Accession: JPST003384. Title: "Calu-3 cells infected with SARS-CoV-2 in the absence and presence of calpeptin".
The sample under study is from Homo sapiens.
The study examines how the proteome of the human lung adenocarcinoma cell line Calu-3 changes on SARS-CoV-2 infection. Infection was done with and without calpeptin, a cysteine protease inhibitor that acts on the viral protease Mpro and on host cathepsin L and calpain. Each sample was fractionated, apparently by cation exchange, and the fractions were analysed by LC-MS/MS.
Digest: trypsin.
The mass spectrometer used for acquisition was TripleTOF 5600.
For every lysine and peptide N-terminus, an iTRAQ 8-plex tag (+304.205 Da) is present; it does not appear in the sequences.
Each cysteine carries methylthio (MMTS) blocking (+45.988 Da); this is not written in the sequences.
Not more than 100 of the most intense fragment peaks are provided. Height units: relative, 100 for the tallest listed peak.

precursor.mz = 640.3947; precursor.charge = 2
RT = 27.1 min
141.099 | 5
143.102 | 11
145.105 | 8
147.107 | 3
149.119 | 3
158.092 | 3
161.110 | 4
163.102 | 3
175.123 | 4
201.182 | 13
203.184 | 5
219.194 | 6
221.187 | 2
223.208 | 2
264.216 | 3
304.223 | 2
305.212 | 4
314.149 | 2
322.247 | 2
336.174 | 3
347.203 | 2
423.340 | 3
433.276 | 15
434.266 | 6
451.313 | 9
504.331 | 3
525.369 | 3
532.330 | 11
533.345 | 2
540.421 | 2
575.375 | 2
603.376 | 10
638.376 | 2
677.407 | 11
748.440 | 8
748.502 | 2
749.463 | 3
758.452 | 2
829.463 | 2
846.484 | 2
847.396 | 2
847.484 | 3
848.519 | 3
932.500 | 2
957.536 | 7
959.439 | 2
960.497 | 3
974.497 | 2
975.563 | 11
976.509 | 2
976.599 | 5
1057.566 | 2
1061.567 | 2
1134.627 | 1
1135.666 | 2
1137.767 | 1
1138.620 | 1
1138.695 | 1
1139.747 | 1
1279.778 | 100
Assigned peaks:
451.313  y1
748.440  y4
532.330  b3
829.463  b6
504.331  a3
Best hit: AGVPEAK
Probability: 80%
Other contenders: none in contention
Measured neutral mass: 1278.775 Da